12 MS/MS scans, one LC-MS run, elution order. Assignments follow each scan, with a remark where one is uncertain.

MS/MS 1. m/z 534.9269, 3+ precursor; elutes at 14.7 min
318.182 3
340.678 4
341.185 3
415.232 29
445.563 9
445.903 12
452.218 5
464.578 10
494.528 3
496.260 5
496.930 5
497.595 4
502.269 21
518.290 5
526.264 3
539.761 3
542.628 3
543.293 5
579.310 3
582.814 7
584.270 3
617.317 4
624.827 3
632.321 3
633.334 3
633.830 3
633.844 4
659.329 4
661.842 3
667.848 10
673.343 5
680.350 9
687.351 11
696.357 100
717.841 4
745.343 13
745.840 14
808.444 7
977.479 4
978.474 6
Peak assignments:
318.182  y4
340.678  y7(2+)
341.185  b4-98
415.232  y5
502.269  prec-98(3+)
518.290  y10(2+)
526.264  y6-17
543.293  y6
582.814  y11(2+)
584.270  b6-98
624.827  y12-17(2+)
633.334  y12(2+)
633.830  y12(2+) M+1
667.848  y13-98(2+)
680.350  y7
696.357  y14-98(2+)
745.343  y14(2+)
745.840  y14(2+) M+1
808.444  y8
Top candidate: IGS(ph)TENLKHQPGGGK
Confidence: highly likely
Other candidates: IGST(ph)ENLKHQPGGGK - less likely
These differ only in where the modification sits.
Modified residues: phosphorylation on S3; Molecular formula: C64H108N21O25P; Observed mass: 1601.759 Da

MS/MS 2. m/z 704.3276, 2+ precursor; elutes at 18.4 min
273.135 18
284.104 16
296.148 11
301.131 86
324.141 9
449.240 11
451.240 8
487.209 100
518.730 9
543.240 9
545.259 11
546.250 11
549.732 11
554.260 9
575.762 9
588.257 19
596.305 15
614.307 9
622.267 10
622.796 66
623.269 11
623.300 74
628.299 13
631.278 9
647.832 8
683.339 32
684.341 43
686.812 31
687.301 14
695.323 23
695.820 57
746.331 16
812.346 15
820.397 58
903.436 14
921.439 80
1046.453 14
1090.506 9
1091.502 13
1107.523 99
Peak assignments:
273.135  a2
301.131  b2
449.240  y4
487.209  b3
545.259  y9-18(2+)
554.260  y9(2+)
588.257  b4
596.305  y5
622.267  b10-18(2+)
622.796  y10(2+)
623.300  y10(2+) M+1
631.278  b10(2+)
683.339  y6
695.323  prec-18(2+)
695.820  prec-17(2+)
812.346  b6
820.397  y7
903.436  y8-18
921.439  y8
1046.453  b8
1090.506  y9-17
1107.523  y9
Top candidate: YHWTHSFSSQK
Confidence: almost certain
Modified residues: none; Molecular formula: C65H86N18O18; Observed mass: 1406.641 Da

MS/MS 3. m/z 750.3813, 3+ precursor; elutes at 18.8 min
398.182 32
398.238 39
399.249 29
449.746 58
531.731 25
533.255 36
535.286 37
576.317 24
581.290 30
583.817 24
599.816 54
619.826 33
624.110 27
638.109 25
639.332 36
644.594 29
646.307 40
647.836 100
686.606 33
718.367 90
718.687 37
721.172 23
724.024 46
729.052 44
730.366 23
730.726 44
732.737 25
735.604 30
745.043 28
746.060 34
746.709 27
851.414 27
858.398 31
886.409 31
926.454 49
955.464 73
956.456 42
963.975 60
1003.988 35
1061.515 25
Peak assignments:
398.238  y4
449.746  b8(2+)
576.317  b5
583.817  b12(2+)
639.332  b13-17(2+)
647.836  b13(2+)
730.366  y7
858.398  y8
926.454  b18(2+)
955.464  y9
963.975  y19(2+)
Top candidate: PPQRPPPQGGPGQPQGM(ox)QPPGK
Confidence: highly likely
Modified residues: oxidation on M17; Molecular formula: C97H153N31O29S; Observed mass: 2248.122 Da

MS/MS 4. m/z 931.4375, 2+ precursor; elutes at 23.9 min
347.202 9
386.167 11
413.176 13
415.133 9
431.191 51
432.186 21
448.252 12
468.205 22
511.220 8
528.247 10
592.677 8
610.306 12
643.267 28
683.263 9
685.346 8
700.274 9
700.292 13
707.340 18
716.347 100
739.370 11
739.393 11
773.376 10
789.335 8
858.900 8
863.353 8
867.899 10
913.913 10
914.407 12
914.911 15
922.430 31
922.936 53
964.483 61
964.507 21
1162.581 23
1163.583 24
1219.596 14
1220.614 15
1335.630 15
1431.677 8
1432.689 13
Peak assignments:
347.202  y3
413.176  b4-18
431.191  b4
448.252  y4
468.205  int(PN(deam)GPT)
511.220  b5-17
528.247  b5
610.306  y11(2+)
643.267  b6
683.263  b7-17
700.292  b7
707.340  y13-18(2+)
716.347  y13(2+)
739.370  y6
773.376  y14(2+)
858.900  y16-17(2+)
922.430  prec-18(2+)
922.936  prec-17(2+)
964.483  y8
1162.581  y10
1163.583  y10 M+1
1219.596  y11
1431.677  y13
1432.689  y13 M+1
Top candidate: QTSNPN(deam)GPTPQYQTTAR
Confidence: almost certain
Modified residues: deamidation on N6; Molecular formula: C77H120N24O30; Observed mass: 1860.860 Da

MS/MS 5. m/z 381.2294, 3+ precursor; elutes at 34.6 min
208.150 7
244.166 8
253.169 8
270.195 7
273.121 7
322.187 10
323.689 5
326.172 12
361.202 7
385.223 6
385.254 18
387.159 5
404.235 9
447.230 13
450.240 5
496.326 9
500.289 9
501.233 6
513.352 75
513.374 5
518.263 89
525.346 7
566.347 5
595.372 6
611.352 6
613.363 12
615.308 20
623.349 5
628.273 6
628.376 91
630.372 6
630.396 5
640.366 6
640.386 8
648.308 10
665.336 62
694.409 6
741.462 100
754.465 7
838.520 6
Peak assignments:
326.172  int(IPD)
385.223  int(DLR)
611.352  y5-17
628.376  y5
741.462  y6
Top candidate: NSVVIPDLRK at M+1
Confidence: less likely
Observed mass: 1140.666 Da (M+1 peak)

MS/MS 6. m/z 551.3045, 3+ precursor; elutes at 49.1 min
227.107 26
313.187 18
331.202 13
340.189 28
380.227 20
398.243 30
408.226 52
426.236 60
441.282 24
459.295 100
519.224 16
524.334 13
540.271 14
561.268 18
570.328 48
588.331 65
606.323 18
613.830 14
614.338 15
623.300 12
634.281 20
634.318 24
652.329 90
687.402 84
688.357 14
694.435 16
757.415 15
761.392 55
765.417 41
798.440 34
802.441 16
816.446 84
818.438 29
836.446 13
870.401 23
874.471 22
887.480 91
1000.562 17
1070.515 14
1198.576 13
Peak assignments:
313.187  int(PSK)
408.226  b5-18
426.236  b5
441.282  y4-18
459.295  y4
570.328  y5-18
588.331  y5
613.830  y11(2+)
614.338  y11(2+) M+1
634.318  b7-18
652.329  b7
687.402  y6
765.417  b8
798.440  y7-18
816.446  y7
818.438  b9-18
836.446  b9
887.480  y8
1000.562  y9
Top candidate: GLS(-h2o)SVPEIAEVEPSKK
Confidence: less likely
Other candidates: GLSS(-h2o)VPEIAEVEPSKK - less likely
These differ only in where the modification sits.
Observed mass: 1650.892 Da

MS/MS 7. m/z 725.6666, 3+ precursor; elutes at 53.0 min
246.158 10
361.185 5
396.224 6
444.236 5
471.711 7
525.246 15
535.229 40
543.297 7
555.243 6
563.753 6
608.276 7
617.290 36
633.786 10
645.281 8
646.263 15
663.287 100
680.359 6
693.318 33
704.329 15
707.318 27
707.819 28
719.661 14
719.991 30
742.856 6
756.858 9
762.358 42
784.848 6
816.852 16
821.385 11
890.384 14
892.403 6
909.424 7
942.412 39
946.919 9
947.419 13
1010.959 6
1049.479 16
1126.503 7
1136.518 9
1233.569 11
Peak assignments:
246.158  y2
361.185  y3
396.224  b4
471.711  b8(2+)
525.246  y9(2+)
535.229  y4
543.297  b5
555.243  b10-17(2+)
563.753  b10(2+)
608.276  y11-18(2+)
617.290  y11(2+)
633.786  b12(2+)
645.281  y5-18
646.263  y5-17
663.287  y5
680.359  b6
704.329  prec-64(3+)
707.318  b13(2+)
707.819  b13(2+) M+1
719.661  prec-18(3+)
719.991  prec-17(3+)
756.858  b14(2+)
762.358  y6
784.848  y14-64(2+)
816.852  y14(2+)
890.384  y15(2+)
892.403  y7-17
909.424  y7
942.412  b8
946.919  y16(2+)
947.419  y16(2+) M+1
1010.959  y17(2+)
1049.479  y9
1126.503  b10
1136.518  y10
1233.569  y11
Top candidate: GPQLFHM(ox)DPSGT(-h2o)FVQC(pam)DAR
Confidence: highly likely
Modified residues: oxidation on M7, dehydration on T12 and propionamide on C16; Molecular formula: C94H139N27O29S2; Observed mass: 2173.978 Da

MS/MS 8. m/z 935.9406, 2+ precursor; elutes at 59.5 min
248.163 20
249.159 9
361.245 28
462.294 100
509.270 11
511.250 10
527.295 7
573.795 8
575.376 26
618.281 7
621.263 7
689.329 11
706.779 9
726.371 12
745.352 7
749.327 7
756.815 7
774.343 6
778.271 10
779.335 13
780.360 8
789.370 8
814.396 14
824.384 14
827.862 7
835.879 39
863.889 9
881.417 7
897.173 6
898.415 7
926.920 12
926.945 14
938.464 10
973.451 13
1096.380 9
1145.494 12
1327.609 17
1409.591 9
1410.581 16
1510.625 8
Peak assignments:
248.163  y2
361.245  y3
462.294  y4
575.376  y5
689.329  b7
726.371  y6
779.335  y14(2+)
824.384  y7-17
835.879  y15(2+)
898.415  y8
926.920  prec-18(2+)
973.451  b9
1145.494  b11
1409.591  b13
1510.625  b14
Top candidate: TVIGC(pam)SGFHGDC(triox)LTLTK
Confidence: highly likely
Modified residues: propionamide on C5 and trioxidation on C12; Molecular formula: C78H127N21O28S2; Observed mass: 1869.867 Da

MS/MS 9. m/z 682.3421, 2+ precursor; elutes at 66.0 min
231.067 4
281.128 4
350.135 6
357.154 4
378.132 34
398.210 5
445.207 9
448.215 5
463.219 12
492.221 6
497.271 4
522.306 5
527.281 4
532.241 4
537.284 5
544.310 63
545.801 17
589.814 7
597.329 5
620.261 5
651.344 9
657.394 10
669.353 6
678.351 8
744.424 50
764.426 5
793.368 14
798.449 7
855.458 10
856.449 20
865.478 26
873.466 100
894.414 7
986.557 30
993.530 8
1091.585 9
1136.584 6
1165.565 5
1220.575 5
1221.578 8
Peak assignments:
350.135  a3
378.132  b3
527.281  y5-17
544.310  y5
620.261  b5
657.394  y6
744.424  y7
855.458  y8-18
856.449  y8-17
873.466  y8
986.557  y9
Top candidate: N(deam)DFIESLPNSVK
Confidence: highly likely
Modified residues: deamidation on N1; Molecular formula: C60H94N14O22; Observed mass: 1362.670 Da

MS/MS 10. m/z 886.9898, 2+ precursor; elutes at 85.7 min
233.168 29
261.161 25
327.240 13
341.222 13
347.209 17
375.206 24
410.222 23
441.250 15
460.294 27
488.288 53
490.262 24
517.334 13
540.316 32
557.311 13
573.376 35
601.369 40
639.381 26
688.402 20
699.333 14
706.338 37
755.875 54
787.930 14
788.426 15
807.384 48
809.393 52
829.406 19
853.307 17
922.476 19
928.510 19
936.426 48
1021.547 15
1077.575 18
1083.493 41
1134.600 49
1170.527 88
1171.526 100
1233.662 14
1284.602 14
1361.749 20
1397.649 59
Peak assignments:
517.334  y5
540.316  b6
639.381  b7
787.930  y16(2+)
788.426  y16(2+) M+1
928.510  y9-18
1077.575  y10
1134.600  y11
1233.662  y12
1361.749  y13
Top candidate: VVGVGQVGMAC(pam)AISILGK
Confidence: more likely than not
Observed mass: 1771.965 Da

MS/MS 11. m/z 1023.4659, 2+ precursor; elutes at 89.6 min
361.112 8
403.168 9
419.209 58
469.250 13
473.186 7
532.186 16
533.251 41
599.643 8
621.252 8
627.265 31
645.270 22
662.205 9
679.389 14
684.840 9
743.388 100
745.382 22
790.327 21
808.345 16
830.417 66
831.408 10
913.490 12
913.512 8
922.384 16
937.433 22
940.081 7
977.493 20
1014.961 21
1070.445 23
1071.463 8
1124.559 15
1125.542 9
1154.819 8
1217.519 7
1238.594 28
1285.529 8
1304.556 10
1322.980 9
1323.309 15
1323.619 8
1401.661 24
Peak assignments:
419.209  y3
469.250  y4-64
473.186  int(EN(deam)DI)
532.186  b5
533.251  y4
627.265  b6-18
645.270  b6
679.389  y6-64
743.388  y6
790.327  b7-18
808.345  b7
830.417  y7
913.490  y8-64
922.384  b8
937.433  y15(2+)
977.493  y8
1014.961  prec-17(2+)
1124.559  y9
1238.594  y10
1285.529  b11-18
1401.661  y11
Top candidate: ATEN(deam)DIYNFFSPLNPM(ox)R
Confidence: more likely than not
Other candidates: ATEN(deam)DIYNFFSPLNP(ox)MR - less likely
These differ only in where the modification sits.
Observed mass: 2044.917 Da

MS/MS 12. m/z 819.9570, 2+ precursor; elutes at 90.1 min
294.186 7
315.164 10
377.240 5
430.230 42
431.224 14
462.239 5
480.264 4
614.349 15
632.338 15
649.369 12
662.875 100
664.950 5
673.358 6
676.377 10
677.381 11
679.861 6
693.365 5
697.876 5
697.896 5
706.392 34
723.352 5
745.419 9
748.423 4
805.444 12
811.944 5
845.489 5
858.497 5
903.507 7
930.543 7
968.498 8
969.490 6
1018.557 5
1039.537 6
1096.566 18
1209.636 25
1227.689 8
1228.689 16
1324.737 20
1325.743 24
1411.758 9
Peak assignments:
294.186  y2
315.164  b3
480.264  y3
614.349  y10(2+)
649.369  int(PPLNLN)
662.875  y11(2+)
676.377  y5
697.876  y12-17(2+)
706.392  y12(2+)
903.507  y7
1227.689  y10
1324.737  y11
1325.743  y11 M+1
1411.758  y12
Top candidate: NISPPLNLNPVWFK
Confidence: almost certain
Modified residues: none; Molecular formula: C79H119N19O19; Observed mass: 1637.899 Da

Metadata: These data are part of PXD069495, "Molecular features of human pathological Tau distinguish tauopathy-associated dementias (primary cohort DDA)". Sample: Homo sapiens. Recorded for this sample: material: cerebral cortex; clinical group: chronic traumatic encephalopathy; extract: sarkosyl-insoluble fraction. Digest: trypsin. Recorded on timsTOF Pro.